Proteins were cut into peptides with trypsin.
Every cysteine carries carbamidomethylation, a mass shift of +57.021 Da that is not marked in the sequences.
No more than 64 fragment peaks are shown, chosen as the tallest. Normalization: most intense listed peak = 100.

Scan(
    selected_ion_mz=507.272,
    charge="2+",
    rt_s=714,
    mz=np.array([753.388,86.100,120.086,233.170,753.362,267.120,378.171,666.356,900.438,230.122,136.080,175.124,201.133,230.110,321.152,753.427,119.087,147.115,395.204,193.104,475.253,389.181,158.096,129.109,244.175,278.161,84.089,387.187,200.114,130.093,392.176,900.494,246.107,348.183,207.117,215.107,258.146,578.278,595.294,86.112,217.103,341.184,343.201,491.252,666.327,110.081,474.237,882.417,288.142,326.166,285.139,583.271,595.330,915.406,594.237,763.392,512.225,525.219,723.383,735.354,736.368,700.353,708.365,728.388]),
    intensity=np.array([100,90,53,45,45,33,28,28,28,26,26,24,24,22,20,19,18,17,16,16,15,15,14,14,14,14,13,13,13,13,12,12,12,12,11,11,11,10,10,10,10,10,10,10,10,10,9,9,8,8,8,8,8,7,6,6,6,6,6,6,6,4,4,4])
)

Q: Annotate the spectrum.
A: 175.124 [y1], 395.204 [y3], 595.330 [y5], 666.356 [y6], 753.388 [y7], 900.438 [y8], 348.183 [b3], 158.096 [y1-17], 321.152 [y2-17], 378.171 [y3-17], 491.252 [y4-17], 578.278 [y5-17], 735.354 [y7-18], 736.368 [y7-17], 882.417 [y8-18], 233.170 [a2], 246.107 [internal-SAS], 258.146 [internal-SLG]

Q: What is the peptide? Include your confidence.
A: IFSASLGYR
Assignment confidence: 99%

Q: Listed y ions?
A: y1, y3, y5, y6, y7 and y8.

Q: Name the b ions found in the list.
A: b3.